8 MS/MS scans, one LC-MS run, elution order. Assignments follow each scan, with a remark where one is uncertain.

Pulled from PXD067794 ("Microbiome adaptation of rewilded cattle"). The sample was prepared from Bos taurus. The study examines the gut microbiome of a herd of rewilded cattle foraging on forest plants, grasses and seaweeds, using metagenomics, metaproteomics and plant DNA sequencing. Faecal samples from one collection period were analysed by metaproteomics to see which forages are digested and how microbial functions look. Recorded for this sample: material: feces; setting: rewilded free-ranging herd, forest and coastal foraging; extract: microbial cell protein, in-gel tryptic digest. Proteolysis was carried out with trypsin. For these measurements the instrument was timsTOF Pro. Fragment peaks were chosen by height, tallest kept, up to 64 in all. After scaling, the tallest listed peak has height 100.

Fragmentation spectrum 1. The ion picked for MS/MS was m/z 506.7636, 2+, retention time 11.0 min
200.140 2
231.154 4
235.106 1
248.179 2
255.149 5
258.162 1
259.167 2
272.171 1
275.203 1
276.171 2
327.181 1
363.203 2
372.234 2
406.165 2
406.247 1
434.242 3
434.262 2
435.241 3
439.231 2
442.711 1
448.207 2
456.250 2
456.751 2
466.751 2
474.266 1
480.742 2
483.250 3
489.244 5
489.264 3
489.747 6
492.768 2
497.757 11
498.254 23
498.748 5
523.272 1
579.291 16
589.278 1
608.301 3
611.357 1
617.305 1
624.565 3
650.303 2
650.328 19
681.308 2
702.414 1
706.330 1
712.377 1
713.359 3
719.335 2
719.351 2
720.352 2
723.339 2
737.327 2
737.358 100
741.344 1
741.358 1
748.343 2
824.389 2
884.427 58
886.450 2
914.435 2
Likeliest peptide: KFSAGSYPR [confident, 99%]
Matched peaks:
y7 737.358
y8 884.427
p-NH3++ 498.254
y6 650.328
y5 579.291
p-H2O++ 497.757
y2-NH3 255.149
a7 713.359
y3 435.241
b4 434.242
a2 248.179
b7-H2O 723.339
b3 363.203
b2 276.171
y7-H2O 719.351
b2-H2O 258.162
b7 741.358
y8++ 442.711
y2 272.171
int(FS) 235.106
a4 406.247

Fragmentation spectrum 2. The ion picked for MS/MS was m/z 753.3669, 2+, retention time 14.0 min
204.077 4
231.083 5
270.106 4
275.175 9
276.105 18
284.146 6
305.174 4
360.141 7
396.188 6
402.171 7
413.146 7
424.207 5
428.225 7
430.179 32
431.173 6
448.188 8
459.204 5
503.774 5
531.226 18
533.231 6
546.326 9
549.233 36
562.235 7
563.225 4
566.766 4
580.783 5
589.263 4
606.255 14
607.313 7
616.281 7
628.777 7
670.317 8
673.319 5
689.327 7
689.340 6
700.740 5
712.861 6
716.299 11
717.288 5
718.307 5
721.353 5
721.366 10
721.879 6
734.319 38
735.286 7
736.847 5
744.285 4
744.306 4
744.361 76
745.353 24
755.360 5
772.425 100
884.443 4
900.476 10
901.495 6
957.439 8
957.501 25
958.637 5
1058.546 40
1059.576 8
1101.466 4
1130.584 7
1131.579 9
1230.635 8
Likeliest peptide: unassigned

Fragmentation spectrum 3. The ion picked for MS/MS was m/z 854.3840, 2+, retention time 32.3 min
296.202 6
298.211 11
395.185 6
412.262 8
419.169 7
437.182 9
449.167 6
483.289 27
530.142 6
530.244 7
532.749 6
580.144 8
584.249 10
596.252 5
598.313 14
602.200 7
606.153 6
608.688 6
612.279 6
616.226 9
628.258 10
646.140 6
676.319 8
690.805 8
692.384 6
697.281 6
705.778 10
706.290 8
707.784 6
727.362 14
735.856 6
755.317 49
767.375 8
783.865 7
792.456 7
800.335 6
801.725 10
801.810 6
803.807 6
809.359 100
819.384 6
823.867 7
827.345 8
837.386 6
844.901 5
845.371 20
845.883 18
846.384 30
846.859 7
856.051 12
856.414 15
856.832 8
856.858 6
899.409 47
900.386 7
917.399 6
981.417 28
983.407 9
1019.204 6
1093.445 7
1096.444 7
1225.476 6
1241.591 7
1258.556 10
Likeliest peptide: no reliable match

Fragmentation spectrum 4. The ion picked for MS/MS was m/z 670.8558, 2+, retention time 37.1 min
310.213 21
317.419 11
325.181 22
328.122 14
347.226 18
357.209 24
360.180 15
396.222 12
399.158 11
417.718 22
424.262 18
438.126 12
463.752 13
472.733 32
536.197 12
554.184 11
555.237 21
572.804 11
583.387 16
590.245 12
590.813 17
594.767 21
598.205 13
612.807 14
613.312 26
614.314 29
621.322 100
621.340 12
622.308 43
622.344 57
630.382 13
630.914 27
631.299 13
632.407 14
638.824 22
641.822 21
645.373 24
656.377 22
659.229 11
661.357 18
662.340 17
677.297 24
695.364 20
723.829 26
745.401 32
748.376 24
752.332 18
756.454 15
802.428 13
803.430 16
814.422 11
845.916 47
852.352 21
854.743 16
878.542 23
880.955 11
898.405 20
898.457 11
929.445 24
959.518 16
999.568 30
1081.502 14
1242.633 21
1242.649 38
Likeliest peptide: no reliable match

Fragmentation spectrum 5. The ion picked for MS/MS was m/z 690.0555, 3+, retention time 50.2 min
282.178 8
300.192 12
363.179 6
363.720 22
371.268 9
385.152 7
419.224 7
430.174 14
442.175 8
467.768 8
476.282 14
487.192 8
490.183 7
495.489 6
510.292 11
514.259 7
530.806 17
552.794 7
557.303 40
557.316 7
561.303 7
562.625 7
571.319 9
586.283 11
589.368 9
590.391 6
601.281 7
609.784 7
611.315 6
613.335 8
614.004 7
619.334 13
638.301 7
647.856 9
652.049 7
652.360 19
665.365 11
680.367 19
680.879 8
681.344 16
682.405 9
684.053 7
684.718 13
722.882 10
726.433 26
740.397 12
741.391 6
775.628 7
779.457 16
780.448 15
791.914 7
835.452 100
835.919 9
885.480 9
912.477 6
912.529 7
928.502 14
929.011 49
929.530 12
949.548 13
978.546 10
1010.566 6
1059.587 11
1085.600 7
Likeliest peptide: IVSVPKDNGVFSVHITSLR [confident, 99%]
Matched peaks:
y15++ 835.452
y6 726.433
y6++ 363.720
y18+++ 652.360
y17++ 928.502
y4 476.282
y17+++ 619.334
b3 300.192
b14++ 740.397
y9 1059.587
y12++ 665.365
y13++ 722.882
y10-NH3++ 571.319
y5 589.368
b12-H2O++ 613.335
b3-H2O 282.178
p-H2O+++ 684.053
y8 912.529
int(PKDNGV) 611.315

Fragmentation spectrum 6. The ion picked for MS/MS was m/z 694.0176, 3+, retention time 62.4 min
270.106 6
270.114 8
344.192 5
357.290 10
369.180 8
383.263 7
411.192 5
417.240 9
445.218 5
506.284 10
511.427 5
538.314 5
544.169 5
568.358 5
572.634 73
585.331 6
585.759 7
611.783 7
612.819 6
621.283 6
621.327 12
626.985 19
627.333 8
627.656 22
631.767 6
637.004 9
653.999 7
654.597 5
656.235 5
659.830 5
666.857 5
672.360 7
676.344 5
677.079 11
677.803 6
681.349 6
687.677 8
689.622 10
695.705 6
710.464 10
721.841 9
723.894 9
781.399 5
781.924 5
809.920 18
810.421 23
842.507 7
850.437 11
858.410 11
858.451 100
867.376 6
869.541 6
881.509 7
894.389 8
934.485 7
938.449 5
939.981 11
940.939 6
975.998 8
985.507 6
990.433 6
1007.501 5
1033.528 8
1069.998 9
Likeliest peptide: no confident match

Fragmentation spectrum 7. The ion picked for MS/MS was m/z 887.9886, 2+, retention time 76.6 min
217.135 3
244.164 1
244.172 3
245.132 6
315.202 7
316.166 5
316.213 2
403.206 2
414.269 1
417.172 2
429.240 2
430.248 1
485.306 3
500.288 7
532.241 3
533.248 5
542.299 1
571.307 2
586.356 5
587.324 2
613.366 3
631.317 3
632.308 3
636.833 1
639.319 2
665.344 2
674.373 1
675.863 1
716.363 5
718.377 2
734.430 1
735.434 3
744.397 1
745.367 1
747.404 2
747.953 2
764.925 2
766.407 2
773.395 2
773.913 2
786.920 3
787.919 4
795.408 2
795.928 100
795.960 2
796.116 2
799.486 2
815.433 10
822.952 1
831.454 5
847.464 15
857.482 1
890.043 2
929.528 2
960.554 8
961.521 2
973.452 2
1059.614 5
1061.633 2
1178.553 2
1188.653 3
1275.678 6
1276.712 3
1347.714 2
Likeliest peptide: unknown

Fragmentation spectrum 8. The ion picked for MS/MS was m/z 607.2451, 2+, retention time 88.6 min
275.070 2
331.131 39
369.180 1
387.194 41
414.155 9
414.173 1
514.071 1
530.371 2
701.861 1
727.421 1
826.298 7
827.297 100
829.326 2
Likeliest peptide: none found